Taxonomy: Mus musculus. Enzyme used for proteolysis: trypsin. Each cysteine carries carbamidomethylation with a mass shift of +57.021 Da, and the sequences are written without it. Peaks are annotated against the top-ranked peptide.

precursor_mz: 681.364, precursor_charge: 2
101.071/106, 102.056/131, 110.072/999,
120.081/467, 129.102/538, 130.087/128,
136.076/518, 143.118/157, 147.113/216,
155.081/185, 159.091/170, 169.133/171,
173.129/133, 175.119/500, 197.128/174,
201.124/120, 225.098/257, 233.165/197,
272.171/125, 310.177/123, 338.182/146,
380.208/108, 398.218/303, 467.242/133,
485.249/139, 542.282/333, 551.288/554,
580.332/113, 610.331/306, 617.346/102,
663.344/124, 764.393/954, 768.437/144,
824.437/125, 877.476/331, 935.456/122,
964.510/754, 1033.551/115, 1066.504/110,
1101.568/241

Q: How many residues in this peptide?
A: 11 residues long.

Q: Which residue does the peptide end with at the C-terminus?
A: R, that is, arginine.

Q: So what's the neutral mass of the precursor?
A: Subtract 1.00728 from the m/z and multiply the result by 2: 1360.713 Da.

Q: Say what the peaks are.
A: 102.06 = Imm-E; 110.07 = Imm-H; 120.08 = Imm-F; 136.08 = Imm-Y; 173.13 = internal SL-CO; 175.12 = y1; 201.12 = internal SL; 225.10 = internal HS; 233.17 = a2; 338.18 = internal IHS; 380.21 = b3-H2O; 398.22 = b3; 467.24 = b4-H2O; 485.25 = b4; 542.28 = y9-H2O++; 551.29 = y9++; 764.39 = y6; 877.48 = y7; 964.51 = y8; 1101.57 = y9

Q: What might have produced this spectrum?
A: FIHSLPYSLER
Assignment confidence: 99%

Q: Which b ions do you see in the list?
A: b3 and b4.